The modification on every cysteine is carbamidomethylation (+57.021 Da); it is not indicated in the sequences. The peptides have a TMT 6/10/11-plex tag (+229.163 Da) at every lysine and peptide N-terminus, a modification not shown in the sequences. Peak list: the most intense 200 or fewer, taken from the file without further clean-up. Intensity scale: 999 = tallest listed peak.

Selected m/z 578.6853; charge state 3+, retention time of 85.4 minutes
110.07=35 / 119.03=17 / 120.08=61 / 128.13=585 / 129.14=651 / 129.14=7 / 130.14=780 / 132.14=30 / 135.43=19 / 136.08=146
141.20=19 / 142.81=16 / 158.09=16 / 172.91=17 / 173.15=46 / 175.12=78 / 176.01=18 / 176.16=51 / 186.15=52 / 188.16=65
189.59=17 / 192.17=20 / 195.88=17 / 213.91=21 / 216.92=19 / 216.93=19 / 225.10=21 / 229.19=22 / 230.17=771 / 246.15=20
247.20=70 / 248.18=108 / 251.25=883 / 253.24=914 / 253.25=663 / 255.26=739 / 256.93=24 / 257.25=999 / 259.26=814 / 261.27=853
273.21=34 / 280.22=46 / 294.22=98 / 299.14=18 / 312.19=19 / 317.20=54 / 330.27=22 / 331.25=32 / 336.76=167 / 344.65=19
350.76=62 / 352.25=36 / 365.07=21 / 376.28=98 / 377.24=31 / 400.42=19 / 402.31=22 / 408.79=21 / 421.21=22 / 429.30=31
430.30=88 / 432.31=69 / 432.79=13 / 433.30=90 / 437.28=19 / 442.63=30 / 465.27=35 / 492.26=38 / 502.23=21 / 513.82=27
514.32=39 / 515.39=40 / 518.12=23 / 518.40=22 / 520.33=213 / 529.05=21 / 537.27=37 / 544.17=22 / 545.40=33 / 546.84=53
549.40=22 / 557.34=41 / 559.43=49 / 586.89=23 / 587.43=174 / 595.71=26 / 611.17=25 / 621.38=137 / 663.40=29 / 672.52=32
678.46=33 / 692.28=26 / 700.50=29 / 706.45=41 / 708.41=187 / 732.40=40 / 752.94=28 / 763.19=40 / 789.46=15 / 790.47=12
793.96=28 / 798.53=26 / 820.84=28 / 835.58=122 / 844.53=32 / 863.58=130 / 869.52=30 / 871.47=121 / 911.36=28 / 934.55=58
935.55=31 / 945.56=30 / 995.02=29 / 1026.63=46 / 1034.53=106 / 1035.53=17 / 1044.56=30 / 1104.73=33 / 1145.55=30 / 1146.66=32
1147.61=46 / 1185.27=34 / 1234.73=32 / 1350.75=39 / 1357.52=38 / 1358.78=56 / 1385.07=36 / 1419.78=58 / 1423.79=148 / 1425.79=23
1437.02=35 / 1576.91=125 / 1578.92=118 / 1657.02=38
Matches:
  KIYYSTSGK (99%)
Modified residues: only the fixed ones
Monoisotopic mass: 1733.0332 Da
Error: +0.5 ppm
Explained intensity: 34%
Backbone bonds with an ion: 8 of 8
Observed mass: 1733.034 Da
Peak assignments: 128.13 (reporter ion), 129.14 (reporter ion), 129.14 (reporter ion), 130.14 (reporter ion), 136.08 (immonium Y), 230.17 (tag ion), 294.22 (b(1)(2+)), 350.76 (b(2)(2+)), 376.28 (y(1)), 433.30 (y(2)), 513.82 (b(4)(2+)), 520.33 (y(3)), 557.34 (b(5)(2+)), 559.43 (a(1)), 587.43 (b(1)), 621.38 (y(4)), 672.52 (a(2)), 700.50 (b(2)), 708.41 (y(5)), 835.58 (a(3)), 863.58 (b(3)), 871.47 (y(6)), 1026.63 (b(4)), 1034.53 (y(7)), 1035.53 (y(7) iso1), 1147.61 (y(8)), 1358.78 (b(8))

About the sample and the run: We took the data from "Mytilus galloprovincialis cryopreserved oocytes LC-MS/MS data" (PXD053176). Sample organism: Mytilus galloprovincialis. Sample conditions: material: oocytes; multiplexed conditions: seawater control, DMSO 1.5 M, ethylene glycol 1.5 M, each cryoprotectant with flash freezing or monitored slow freezing; fraction: 8. Protease used: trypsin. Measurements were performed with LTQ Orbitrap Elite as the instrument.